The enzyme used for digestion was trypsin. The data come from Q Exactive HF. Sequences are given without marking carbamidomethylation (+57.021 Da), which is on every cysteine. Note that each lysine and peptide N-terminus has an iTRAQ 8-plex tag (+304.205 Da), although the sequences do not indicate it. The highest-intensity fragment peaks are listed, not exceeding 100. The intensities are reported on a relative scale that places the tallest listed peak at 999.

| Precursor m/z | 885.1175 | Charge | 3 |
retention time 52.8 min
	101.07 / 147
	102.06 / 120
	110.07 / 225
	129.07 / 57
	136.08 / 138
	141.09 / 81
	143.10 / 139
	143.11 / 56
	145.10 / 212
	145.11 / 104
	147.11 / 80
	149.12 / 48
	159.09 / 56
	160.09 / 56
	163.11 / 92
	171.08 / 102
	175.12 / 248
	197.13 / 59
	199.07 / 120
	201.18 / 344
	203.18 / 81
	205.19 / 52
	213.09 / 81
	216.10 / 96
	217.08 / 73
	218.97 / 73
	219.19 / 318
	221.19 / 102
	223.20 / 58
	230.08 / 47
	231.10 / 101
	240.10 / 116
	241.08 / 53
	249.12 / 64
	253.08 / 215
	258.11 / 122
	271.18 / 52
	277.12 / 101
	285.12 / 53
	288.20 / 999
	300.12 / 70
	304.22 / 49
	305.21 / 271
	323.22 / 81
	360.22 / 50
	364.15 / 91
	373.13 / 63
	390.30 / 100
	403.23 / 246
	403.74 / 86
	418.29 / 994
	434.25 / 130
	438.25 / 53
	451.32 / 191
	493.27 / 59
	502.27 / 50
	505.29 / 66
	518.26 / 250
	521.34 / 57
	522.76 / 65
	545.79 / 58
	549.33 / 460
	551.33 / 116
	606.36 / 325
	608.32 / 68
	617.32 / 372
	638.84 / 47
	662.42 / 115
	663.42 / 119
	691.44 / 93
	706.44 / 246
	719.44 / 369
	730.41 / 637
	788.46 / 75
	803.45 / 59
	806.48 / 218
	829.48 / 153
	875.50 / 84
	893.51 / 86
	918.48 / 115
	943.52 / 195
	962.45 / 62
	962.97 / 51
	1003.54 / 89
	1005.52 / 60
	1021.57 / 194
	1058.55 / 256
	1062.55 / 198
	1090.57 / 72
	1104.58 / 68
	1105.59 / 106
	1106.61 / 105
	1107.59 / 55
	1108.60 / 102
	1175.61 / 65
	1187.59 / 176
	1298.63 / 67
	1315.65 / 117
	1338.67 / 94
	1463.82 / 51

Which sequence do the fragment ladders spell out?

Precursor m/z 885.1175 at 3+ works out to 2652.331 Da neutral mass.

y series from the C-terminal end, starting value H2O + H+ (19.018):
y1 175.12: +156.10 = R
y2 288.20: +113.08 = L/I
y3 403.23: +115.03 = D
y4 518.26: +115.03 = D
y5 617.32: +99.06 = V
y6 730.41: +113.09 = L/I
y7 829.48: +99.07 = V
y8 943.52: +114.04 = N
y9 1058.55: +115.03 = D
y10 1187.59: +129.04 = E
y11 1315.65: +128.06 = Q
Subtract the last y ion from the whole peptide (MH+): 1337.69 = a gap, left open

b series, N-terminal end first, starting from the mass of a proton (1.007):
b1 418.29: +417.28 = L/I with the terminal +304.21
b2 549.33: +131.04 = M
b3 606.36: +57.03 = G
b4 719.44: +113.08 = L/I
b5 806.48: +87.04 = S
b6 893.51: +87.03 = S
b7 1021.57: +128.06 = Q
b8 1108.60: +87.03 = S
b10 1338.67: +230.07 = possibly D + D

That gives LMGLSSQS<230.07>QEDNVLVDDLR; these steps do not settle the rest. Each L may be isoleucine.

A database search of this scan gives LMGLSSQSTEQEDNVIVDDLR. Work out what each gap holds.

230.07 = TE (calculated 230.090)
The whole peptide comes to 2652.322 Da, against 2652.331 measured.

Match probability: 99%
Annotation:
| m/z | ion |
|---|---|
| 101.07 | imm(Q) |
| 102.06 | imm(E) |
| 175.12 | y1 |
| 213.09 | internal-TE-18 |
| 216.10 | internal-SQ |
| 230.08 | internal-DN |
| 231.10 | internal-TE |
| 240.10 | internal-EQ-18 |
| 258.11 | internal-EQ |
| 271.18 | y2-17 |
| 288.20 | y2 |
| 373.13 | internal-QED |
| 390.30 | a1 |
| 403.23 | y3 |
| 418.29 | b1 |
| 518.26 | y4 |
| 521.34 | a2 |
| 549.33 | b2 |
| 606.36 | b3 |
| 617.32 | y5 |
| 691.44 | a4 |
| 719.44 | b4 |
| 730.41 | y6 |
| 788.46 | b5-18 |
| 806.48 | b5 |
| 829.48 | y7 |
| 875.50 | b6-18 |
| 893.51 | b6 |
| 943.52 | y8 |
| 1021.57 | b7 |
| 1058.55 | y9 |
| 1108.60 | b8 |
| 1187.59 | y10 |
| 1298.63 | y11-17 |
| 1315.65 | y11 |
| 1338.67 | b10 |